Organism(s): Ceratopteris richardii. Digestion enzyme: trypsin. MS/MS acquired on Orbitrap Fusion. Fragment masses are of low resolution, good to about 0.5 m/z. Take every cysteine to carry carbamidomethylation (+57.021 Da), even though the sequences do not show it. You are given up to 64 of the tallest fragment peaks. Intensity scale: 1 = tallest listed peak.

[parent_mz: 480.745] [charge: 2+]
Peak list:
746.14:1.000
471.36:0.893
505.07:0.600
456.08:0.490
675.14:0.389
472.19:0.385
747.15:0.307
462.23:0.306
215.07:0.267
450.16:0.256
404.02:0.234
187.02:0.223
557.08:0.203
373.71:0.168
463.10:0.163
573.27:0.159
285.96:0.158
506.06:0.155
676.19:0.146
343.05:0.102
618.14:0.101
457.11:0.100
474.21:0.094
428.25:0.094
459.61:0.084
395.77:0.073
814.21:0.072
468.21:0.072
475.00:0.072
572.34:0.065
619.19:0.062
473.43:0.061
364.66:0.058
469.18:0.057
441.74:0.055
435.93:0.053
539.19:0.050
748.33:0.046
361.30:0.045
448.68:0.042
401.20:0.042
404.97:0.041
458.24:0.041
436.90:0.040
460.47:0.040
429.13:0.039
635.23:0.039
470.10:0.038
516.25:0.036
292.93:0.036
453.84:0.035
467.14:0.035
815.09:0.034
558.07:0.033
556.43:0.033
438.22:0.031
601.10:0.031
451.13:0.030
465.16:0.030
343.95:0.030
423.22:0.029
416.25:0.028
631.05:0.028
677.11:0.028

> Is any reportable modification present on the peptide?
Modifications to report: none.

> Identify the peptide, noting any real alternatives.
DVAGLTPCK [almost certain]

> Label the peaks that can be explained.
404.02 y3, 505.07 y4, 618.14 y5, 675.14 y6, 746.14 y7, 373.71 y7^2, 215.07 b2, 285.96 b3, 343.05 b4, 456.08 b5, 557.08 b6, 814.21 b8, 601.10 y5-NH3, 539.19 b6-H2O, 187.02 a2, 471.36 p-H2O^2, 404.97 y3+i, 457.11 b5+i, 506.06 y4+i, 558.07 b6+i, 676.19 y6+i, 747.15 y7+i, 815.09 b8+i

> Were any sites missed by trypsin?
The peptide contains none.